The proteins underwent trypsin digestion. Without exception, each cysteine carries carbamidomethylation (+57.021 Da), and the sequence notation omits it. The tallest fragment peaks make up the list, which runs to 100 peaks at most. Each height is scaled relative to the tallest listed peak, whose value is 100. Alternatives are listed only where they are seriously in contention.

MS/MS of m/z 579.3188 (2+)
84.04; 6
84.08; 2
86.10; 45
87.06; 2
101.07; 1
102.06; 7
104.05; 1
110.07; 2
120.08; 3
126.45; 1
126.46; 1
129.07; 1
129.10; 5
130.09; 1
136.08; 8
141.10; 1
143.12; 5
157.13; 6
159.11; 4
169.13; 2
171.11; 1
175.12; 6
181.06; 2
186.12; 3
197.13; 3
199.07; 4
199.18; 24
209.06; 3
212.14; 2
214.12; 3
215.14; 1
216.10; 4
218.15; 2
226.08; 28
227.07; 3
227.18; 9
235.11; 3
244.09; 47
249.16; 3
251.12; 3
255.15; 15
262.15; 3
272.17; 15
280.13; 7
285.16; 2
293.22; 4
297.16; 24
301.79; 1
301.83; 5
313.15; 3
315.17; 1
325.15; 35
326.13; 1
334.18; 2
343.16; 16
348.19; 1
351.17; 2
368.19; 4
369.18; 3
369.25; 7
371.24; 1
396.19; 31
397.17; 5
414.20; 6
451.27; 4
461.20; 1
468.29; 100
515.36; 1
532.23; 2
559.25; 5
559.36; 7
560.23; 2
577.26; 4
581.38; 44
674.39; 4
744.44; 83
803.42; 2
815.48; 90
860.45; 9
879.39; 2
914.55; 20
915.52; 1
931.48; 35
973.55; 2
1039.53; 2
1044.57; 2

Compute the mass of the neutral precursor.
In daltons, 1156.623, from (m/z − 1.00728) × 2.

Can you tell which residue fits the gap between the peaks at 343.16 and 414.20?
The peaks are 71.04 apart, matching alanine (A) with residue mass 71.04.

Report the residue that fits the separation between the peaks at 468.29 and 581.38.
Difference 113.09, in line with leucine or isoleucine (L/I) (residue mass 113.08).

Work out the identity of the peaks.
immonium E-H2O	84.04
immonium L/I	86.10
immonium N	87.06
a1	102.06
immonium Y	136.08
int. VA-CO	143.12
int. PV-CO	169.13
int. VA	171.11
y1	175.12
int. NV-CO	186.12
int. PV	197.13
int. NV	214.12
a2	216.10
b2-H2O	226.08
b2-NH3	227.07
int. AY	235.11
b2	244.09
y2-NH3	255.15
y2	272.17
int. NVA	285.16
a3	315.17
b3-H2O	325.15
b3-NH3	326.13
int. VAY	334.18
b3	343.16
int. AYI	348.19
y3	371.24
b4-H2O	396.19
b4-NH3	397.17
b4	414.20
y4-NH3	451.27
y4	468.29
b5-H2O	559.25
b5-NH3	560.23
b5	577.26
y5	581.38
y6	744.44
y7	815.48
y8	914.55

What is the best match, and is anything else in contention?
ENVAYIPVPR 0.99

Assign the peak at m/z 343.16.
That peak, m/z 343.16, is b3: the first 3 residues (ENV), charge 1+.

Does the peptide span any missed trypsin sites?
Missed sites: 0.

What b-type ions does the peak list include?
b2, b3, b4 and b5.